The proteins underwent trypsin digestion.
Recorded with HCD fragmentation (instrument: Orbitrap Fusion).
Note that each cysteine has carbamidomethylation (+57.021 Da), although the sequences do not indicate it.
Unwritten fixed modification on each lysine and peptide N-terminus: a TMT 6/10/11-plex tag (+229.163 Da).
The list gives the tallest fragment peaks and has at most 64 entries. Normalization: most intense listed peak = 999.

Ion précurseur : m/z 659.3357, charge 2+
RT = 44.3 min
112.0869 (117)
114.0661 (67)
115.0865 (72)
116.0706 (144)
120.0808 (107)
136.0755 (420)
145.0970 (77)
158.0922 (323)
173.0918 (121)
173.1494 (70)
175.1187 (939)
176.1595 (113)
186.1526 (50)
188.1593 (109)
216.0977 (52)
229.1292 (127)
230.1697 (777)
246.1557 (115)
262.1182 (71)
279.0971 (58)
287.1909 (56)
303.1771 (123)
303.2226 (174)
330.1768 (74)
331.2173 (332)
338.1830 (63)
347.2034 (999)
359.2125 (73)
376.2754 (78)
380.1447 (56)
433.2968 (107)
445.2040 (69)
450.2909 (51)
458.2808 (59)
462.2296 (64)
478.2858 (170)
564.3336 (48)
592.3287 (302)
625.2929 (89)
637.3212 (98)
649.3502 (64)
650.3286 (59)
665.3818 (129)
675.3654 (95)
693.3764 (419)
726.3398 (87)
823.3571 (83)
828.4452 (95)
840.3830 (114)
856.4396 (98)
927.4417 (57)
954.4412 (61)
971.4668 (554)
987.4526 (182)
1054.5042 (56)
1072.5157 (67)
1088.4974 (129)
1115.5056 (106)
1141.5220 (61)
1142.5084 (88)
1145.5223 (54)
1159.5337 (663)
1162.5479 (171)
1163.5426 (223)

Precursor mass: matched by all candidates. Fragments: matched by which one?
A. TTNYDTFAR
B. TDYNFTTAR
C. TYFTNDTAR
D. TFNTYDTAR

D: TFNTYDTAR. Counting the matched b and y ions gives 5 for A, 7 for B, 9 for C and 15 for D.

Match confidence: 0.99
Matched peaks: imm(R-NH3) 112.0869; imm(F) 120.0808; imm(Y) 136.0755; internal TA-CO 145.0970; y1-NH3 158.0922; internal TA 173.0918; y1 175.1187; internal NT 216.0977; y2-NH3 229.1292; intact tag 230.1697; y2 246.1557; internal FN 262.1182; internal YD 279.0971; a1 303.2226; y3-NH3 330.1768; b1 331.2173; y3 347.2034; internal TYD 380.1447; y4-NH3 445.2040; a2 450.2909; y4 462.2296; b2 478.2858; a3 564.3336; b3 592.3287; y5 625.2929; precursor-H2O++ 650.3286; a4 665.3818; b4-H2O 675.3654; b4 693.3764; y6 726.3398; y7-NH3 823.3571; a5 828.4452; y7 840.3830; b5 856.4396; b6-NH3 954.4412; b6 971.4668; y8 987.4526; b7-H2O 1054.5042; b7 1072.5157